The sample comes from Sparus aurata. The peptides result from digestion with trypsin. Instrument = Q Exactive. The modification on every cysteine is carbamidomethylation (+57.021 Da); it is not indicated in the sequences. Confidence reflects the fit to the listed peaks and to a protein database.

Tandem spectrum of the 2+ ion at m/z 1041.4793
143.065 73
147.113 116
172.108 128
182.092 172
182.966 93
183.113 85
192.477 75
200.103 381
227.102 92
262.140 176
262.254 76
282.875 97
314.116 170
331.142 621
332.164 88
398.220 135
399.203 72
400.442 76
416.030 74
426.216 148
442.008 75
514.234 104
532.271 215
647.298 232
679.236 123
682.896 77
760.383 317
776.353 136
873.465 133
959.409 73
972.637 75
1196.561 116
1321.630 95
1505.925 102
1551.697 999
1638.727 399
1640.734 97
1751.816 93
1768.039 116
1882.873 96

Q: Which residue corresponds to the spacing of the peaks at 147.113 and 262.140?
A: Spacing 115.027 -> aspartate (D), residue mass 115.027.

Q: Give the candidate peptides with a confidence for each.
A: {"QAMLSPEECYILDNGVDK": 0.99}

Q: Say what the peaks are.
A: {"147.11": "y1", "262.14": "y2", "532.27": "y5", "647.30": "y6", "760.38": "y7", "873.47": "y8", "1196.56": "y10", "1551.70": "y13", "776.35": "y13++", "1638.73": "y14", "1751.82": "y15", "200.10": "b2", "331.14": "b3", "182.09": "b2-H2O", "314.12": "b3-NH3", "426.22": "b4-H2O", "514.23": "b5-NH3", "172.11": "a2", "227.10": "PE internal", "332.16": "MLS internal", "679.24": "PEECY internal"}

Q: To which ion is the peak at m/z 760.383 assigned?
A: Ion y7 is the peak at m/z 760.383: the last 7 residues (LDNGVDK), charge 1+.

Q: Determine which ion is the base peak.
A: It is y13 at m/z 1551.697: the last 13 residues (PEECYILDNGVDK), charge 1+.

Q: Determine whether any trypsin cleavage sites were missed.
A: No missed sites.

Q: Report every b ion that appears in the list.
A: b2 and b3.